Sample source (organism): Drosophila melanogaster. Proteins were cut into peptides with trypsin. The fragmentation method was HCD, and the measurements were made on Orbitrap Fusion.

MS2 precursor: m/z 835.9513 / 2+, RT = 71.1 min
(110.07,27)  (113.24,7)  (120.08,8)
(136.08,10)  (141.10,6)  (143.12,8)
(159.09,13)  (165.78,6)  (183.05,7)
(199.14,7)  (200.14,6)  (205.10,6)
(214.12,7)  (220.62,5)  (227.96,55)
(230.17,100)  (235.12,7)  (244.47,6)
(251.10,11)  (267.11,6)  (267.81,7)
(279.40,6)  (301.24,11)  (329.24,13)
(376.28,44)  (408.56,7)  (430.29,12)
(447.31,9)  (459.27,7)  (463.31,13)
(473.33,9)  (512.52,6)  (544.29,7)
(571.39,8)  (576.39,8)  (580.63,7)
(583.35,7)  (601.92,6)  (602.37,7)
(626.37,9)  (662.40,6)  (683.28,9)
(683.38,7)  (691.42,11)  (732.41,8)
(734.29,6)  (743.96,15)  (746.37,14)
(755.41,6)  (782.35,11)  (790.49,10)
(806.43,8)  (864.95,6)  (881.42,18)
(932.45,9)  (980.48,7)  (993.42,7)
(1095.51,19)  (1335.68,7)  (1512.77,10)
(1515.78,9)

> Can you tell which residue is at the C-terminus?
Lysine (K)

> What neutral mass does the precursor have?
Multiplying (m/z − 1.00728) by 2 gives a neutral mass of 1669.888 Da.

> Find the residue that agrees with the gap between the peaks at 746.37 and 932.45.
The gap equals 186.08 and corresponds to tryptophan (W), which has a residue mass of 186.08.

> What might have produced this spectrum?
1. [+229.1629]-AQDAMWIYSK[+229.1629]	99%

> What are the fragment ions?
y1 +K[+229.1629] 376.28
y2 +S 463.31
y3 +Y 626.37
b3 +[+229.1629]-AQD 544.29
b5 +AM 746.37
b6 +W 932.45
imm Y 136.08
imm W 159.09
tag ion 230.17

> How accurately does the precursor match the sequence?
The calculated value is m/z 835.9525, and the resulting error is -1.4 ppm.

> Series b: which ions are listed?
b3, b5 and b6.

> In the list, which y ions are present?
y1, y2 and y3.

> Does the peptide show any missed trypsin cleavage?
No missed sites.